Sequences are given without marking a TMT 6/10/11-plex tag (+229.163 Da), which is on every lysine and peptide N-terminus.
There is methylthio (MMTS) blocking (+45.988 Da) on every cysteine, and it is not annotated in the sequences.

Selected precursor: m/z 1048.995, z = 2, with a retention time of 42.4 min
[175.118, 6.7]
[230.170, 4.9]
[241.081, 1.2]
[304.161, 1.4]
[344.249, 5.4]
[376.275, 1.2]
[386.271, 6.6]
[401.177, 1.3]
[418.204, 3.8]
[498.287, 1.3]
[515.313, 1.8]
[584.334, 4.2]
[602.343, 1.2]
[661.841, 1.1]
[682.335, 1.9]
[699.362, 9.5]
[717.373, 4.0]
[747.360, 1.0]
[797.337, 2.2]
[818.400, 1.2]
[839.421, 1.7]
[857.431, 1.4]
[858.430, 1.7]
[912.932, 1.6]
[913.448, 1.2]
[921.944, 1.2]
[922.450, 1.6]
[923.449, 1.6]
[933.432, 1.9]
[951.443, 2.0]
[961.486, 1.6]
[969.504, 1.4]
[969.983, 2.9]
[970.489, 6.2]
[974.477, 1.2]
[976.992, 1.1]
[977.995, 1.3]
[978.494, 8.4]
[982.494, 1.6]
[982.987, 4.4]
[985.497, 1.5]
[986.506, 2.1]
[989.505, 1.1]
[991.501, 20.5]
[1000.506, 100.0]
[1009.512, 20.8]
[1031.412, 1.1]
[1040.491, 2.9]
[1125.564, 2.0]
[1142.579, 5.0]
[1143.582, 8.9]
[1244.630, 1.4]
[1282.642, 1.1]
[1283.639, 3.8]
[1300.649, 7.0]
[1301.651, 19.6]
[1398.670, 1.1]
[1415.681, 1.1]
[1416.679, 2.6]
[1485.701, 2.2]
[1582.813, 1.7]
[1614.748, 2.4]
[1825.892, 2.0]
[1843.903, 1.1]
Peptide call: RES[Phospho]DGTPGGLASLENER
Confidence: 98%
Mods: phosphorylation on S3
Calculated monoisotopic mass: 2095.9738 Da
Bond coverage: 10 of 16
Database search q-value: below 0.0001
Organism: Mus musculus
Residues whose order the peaks leave open: G5-T6, P7-L10, S12-E14
Assigned peaks: y_1+ = 175.118; whole tag = 230.170; y_2+ = 304.161; b_1+ = 386.271; y_3-NH3+ = 401.177; y_3+ = 418.204; b_2-NH3+ = 498.287; b_2+ = 515.313; b_3-H3PO4+ = 584.334; b_4-H3PO4+ = 699.362; y_6+ = 747.360; b_4+ = 797.337; y_7+ = 818.400; b_6-H3PO4+ = 857.431; y_9-H2O+ = 970.489; y_11+ = 1142.579; y_13-H2O+ = 1282.642; y_13+ = 1300.649; y_14+ = 1415.681

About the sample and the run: Sample species: Mus musculus. Sample details: strain: C57BL/6J; material: quadriceps muscle; extract: TiO2 phosphopeptide enrichment (acetyl-lysine flow-through); sex: female; mixed groups: young, aged, aged + Corylin, pooled reference. The protease used was trypsin. Data were collected on Orbitrap Fusion Lumos.